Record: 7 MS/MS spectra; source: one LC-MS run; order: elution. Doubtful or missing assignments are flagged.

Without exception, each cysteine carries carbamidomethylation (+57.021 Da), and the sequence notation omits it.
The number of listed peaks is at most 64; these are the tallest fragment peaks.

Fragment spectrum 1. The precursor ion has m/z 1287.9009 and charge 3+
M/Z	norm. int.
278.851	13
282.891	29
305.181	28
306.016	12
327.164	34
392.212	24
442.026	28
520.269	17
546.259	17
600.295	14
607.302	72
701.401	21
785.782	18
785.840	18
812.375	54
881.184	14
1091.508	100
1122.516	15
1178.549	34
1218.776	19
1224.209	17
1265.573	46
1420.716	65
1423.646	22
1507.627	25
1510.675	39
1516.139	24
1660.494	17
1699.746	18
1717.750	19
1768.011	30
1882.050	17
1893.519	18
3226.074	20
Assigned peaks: no ion series assigned
Sequence: no reliable match

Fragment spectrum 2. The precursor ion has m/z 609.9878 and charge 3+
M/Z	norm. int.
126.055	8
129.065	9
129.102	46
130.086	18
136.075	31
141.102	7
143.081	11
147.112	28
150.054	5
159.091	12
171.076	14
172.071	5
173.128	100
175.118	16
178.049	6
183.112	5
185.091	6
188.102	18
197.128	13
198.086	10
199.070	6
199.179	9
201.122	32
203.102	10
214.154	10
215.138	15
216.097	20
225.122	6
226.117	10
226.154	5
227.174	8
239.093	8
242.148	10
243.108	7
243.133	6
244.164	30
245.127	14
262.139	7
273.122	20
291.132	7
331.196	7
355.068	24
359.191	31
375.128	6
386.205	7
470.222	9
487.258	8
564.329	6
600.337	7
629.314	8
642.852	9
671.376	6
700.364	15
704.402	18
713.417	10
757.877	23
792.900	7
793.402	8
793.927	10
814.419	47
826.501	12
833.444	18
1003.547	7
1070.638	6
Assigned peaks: no ion series assigned
Sequence: not identified

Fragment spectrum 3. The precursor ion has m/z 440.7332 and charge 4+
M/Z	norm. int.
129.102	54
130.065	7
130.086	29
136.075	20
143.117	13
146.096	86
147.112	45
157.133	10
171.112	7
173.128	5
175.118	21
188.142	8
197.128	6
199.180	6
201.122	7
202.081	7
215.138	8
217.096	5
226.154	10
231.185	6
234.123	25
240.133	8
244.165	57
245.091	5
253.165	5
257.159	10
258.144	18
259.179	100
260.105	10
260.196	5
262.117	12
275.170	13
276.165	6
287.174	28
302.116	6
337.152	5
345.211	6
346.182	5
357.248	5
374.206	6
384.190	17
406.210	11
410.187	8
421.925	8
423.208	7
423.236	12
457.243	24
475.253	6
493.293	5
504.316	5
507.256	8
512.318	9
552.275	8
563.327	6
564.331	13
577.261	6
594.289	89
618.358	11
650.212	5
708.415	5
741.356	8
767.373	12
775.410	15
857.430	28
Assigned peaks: no ion series assigned
Sequence: no peptide assigned

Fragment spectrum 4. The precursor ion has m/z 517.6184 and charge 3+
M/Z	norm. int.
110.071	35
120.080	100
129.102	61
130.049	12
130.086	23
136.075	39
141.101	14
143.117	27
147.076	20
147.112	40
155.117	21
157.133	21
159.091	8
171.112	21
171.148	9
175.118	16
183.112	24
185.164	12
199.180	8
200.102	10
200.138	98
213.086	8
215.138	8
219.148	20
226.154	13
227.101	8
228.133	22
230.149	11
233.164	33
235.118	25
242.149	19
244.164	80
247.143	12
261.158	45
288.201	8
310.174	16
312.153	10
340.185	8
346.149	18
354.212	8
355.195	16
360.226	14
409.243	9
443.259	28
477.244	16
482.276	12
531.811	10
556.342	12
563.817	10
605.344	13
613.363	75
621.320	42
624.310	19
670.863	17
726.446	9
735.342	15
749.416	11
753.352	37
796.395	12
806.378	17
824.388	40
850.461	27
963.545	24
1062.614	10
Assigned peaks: no ion series assigned
Sequence: unidentified
Part of the spectrum fits: NILFVITKPDVYK, charge 3, m/z 517.30; its peaks: 147.112 y1; 228.133 b2; 310.174 y2; 409.243 y3; 621.320 y5; 749.416 y6; 850.461 y7; 963.545 y8; 1062.614 y9

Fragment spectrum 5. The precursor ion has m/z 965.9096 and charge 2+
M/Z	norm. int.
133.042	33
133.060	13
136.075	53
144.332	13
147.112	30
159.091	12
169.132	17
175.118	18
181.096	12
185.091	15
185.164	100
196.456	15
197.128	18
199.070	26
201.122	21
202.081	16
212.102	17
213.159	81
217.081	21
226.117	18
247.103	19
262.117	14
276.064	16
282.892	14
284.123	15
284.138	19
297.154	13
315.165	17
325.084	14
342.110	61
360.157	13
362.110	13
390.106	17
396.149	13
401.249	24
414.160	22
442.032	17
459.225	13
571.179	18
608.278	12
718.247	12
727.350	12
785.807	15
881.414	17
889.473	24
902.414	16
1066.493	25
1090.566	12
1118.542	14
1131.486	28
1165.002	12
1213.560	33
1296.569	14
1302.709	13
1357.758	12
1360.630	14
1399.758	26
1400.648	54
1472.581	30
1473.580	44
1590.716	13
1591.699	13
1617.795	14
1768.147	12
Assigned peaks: no ion series assigned
Sequence: no peptide assigned

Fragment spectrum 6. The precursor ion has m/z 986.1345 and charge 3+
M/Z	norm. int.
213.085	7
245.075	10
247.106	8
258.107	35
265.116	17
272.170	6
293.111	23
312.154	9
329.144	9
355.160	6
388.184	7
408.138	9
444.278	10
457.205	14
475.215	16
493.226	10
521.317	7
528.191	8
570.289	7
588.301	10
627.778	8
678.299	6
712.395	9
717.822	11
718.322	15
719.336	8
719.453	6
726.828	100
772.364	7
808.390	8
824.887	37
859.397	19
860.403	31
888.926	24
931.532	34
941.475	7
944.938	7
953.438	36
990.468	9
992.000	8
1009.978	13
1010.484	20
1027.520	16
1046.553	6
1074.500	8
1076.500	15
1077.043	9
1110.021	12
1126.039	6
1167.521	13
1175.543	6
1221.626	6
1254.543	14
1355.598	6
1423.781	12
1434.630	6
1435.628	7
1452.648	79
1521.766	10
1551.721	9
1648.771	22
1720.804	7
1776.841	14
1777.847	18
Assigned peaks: 272.170 y2 +PR; 772.364 y8; 859.397 y9 +S; 1167.521 y13; 1254.543 y14 +S; 627.778 y14(2+); 1355.598 y15 +T; 678.299 y15(2+); 1452.648 y16 +P; 726.828 y16(2+); 1551.721 y17 +V; 1648.771 y18 +P; 824.887 y18(2+); 860.403 y19(2+) +A; 953.438 y21(2+) +GE; 1009.978 y22(2+) +L; 1074.500 y23(2+) +E; 1110.021 y24(2+) +A; 1175.543 y25(2+) +M; 293.111 b2 +EY; 493.226 b4 +LS; 808.390 b7 +LMA; 1434.630 y16-H2O; 1435.628 y16-NH3; 717.822 y16-H2O(2+); 388.184 b3-H2O; 475.215 b4-H2O; 588.301 b5-H2O; 719.336 b6-H2O; 265.116 a2; 355.160 GEAP internal; 718.322 y16-H2O(2+) M+1; 1010.484 y22(2+) M+1
Sequence: EYLSLMAELGEAPVPTSGGGHSSNQGGGPR isolated at M+1 (prob. 90%)
Probable co-eluting peptide: DAAAEYDELAEPQDFQDDPDVVAFRK, charge 3, m/z 985.45; its peaks: 258.107 b3; 329.144 b4; 521.317 y4; 719.453 y6; 931.532 y8; 1046.553 y9; 1776.841 y15

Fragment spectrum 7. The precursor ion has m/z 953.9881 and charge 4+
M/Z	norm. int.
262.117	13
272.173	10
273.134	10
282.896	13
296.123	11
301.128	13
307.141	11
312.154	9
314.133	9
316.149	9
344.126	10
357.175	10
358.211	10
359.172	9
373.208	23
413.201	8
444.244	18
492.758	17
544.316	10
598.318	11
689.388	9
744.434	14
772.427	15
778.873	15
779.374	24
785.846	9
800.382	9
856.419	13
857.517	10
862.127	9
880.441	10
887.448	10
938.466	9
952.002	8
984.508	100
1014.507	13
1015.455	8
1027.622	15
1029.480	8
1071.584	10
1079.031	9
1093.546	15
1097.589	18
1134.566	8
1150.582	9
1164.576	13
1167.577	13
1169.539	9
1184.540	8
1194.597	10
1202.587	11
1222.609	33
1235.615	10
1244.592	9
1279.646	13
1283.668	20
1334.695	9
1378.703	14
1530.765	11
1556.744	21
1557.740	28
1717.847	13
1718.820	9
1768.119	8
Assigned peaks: no ion series assigned
Sequence: no reliable match

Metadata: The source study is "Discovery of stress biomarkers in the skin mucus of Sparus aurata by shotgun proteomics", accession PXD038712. This one is from Sparus aurata. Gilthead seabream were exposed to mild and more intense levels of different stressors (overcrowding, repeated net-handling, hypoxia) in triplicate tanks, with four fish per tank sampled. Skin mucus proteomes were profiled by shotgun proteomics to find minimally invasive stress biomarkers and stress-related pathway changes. Sample details: material: skin mucus; treatment: hypoxia. For digestion, trypsin was used. Data acquired on Q Exactive.